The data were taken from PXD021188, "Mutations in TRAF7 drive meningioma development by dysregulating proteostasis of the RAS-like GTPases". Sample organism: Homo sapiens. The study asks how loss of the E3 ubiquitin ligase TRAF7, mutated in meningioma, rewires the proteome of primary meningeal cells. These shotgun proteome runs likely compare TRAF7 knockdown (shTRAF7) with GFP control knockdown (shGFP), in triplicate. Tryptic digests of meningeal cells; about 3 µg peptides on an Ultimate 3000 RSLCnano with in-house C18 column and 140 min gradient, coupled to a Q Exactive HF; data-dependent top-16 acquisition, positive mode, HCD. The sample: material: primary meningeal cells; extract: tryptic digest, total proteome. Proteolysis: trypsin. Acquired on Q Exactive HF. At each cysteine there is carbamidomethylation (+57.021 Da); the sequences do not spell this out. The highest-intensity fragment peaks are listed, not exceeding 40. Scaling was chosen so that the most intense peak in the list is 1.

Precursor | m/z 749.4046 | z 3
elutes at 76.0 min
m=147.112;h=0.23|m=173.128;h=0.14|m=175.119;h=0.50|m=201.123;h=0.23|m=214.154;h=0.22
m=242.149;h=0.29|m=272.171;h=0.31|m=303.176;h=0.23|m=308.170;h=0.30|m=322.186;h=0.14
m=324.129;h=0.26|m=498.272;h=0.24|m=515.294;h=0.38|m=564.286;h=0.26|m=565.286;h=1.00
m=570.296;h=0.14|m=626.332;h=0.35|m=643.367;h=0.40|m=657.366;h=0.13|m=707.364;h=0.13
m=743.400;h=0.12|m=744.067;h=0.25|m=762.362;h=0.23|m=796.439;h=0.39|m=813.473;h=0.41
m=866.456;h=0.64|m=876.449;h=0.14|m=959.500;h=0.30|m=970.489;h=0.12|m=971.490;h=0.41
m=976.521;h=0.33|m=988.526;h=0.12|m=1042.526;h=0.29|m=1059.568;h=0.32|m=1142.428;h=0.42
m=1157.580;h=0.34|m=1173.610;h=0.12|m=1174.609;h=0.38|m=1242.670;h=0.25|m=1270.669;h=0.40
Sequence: LSSARPGGLGSSSLYGLGASRPR (90%)
Elemental formula: C95H160N32O31
Theoretical neutral mass: 2245.1927 Da
Bonds covered: 9 of 22
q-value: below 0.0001
Protein: Keratin, type II cytoskeletal 7 (KRT7, P08729)
Residues: 26-48
Order not fixed by the main ion series: L1-S2, S3-R5, P6-S13, G16-L17, G18-A19, S20-R21
What each peak is: 866.46 b19(2+); 175.12 y1; 813.47 y8; 643.37 y6; 1270.67 b14; 796.44 y8-NH3; 515.29 b5; 626.33 y6-NH3; 1157.58 b13; 976.52 y9; 272.17 y2; 959.50 y9-NH3; 242.15 internal LGA; 1242.67 a14; 498.27 b5-NH3; 201.12 b2; 322.19 y6(2+); 570.30 b13-H2O(2+); 173.13 a2; 743.40 precursor-H2O(3+)